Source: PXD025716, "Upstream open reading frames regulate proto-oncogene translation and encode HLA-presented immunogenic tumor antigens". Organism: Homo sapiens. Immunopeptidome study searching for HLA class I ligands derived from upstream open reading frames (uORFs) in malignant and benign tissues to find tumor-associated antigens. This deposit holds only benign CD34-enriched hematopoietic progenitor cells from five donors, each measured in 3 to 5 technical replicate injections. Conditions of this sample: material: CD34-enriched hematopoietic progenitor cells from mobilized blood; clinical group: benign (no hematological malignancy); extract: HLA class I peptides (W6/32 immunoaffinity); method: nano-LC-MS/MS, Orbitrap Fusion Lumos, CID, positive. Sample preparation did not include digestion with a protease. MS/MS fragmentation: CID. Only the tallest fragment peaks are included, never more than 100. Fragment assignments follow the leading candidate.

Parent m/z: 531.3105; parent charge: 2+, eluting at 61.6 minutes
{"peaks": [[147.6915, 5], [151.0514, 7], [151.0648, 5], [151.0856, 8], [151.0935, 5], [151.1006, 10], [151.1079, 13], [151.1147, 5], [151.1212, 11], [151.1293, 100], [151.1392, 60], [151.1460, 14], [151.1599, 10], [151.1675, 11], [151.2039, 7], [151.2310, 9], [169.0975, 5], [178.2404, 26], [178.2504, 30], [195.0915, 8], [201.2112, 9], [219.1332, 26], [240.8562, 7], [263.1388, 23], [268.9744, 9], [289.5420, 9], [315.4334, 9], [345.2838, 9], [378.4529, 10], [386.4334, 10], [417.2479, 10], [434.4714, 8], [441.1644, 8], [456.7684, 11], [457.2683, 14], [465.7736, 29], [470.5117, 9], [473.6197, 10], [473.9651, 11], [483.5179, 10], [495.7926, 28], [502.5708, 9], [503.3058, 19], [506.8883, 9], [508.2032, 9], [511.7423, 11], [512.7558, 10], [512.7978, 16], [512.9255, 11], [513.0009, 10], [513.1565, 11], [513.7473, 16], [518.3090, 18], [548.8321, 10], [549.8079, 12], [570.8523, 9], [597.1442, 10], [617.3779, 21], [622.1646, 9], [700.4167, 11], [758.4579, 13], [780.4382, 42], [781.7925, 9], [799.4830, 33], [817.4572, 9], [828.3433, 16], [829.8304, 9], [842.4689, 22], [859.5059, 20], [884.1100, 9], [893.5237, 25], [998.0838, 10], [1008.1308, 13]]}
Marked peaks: 263.1388 (y2) | 518.3090 (y4) | 617.3779 (y5) | 780.4382 (y6) | 893.5237 (y7) | 495.7926 (y8++) | 169.0975 (b2) | 700.4167 (b6) | 799.4830 (b7) | 151.0856 (b2-H2O)
Proposed peptide: APIYVRVPF
Posterior probability: 0.99
Modified residues: none; Chemical formula: C53H80N12O11; Calculated monoisotopic mass: 1060.6070 Da; Matched intensity: 20%; Cleavages seen: 7 of 8; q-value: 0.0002; Protein: Sulfotransferase 1A3 (SULT1A3, P0DMM9); Measured neutral mass: 1060.606 Da; Order not fixed by the main ion series: P8-F9